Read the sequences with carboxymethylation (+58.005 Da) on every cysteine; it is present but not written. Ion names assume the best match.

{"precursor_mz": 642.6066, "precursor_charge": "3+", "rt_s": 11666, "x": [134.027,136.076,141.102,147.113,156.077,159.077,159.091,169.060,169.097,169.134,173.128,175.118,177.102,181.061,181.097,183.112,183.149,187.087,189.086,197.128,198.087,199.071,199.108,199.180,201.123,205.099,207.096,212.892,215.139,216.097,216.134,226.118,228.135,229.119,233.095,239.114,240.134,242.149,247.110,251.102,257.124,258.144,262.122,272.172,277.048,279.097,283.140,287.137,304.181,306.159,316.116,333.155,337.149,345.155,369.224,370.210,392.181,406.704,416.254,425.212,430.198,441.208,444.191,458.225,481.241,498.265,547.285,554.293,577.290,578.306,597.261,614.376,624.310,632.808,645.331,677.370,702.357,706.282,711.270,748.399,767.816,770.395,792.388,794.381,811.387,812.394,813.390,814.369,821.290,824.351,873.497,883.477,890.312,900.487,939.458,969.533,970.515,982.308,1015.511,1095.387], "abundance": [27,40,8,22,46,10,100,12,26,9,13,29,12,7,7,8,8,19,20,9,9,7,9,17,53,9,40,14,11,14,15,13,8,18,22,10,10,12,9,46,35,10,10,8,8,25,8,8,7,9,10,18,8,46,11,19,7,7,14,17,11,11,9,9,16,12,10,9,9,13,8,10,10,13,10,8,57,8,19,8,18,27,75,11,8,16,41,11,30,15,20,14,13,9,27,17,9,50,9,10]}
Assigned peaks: 175.118 [y1 +R], 425.212 [y3 +SY], 597.261 [y5 +GD], 711.270 [y11++], 767.816 [y12++ +L], 824.351 [y13++ +L], 279.097 [b2 +DY], 392.181 [b3 +L], 251.102 [a2], 136.076 [immonium Y]
Sequence: DYLLCDYNRDGDSYR
ID confidence: good
PTMs: only the fixed ones
Monoisotopic mass: 1924.7898 Da
Share of listed intensity explained: 13%
Backbone bonds with an ion: 6 of 14
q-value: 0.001
Measured neutral mass: 1924.798 Da
Residues the ladder does not order: D1-Y2, C5-D10, G11-D12, S13-Y14

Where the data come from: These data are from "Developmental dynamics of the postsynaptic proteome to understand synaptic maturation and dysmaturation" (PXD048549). Species in the dataset: Callithrix jacchus and Mus musculus. The sample: health: normal; time: adult; extract: postsynaptic density fraction. Proteolysis was carried out with trypsin. For these measurements the instrument was Q Exactive HF-X and fragmentation was done by HCD.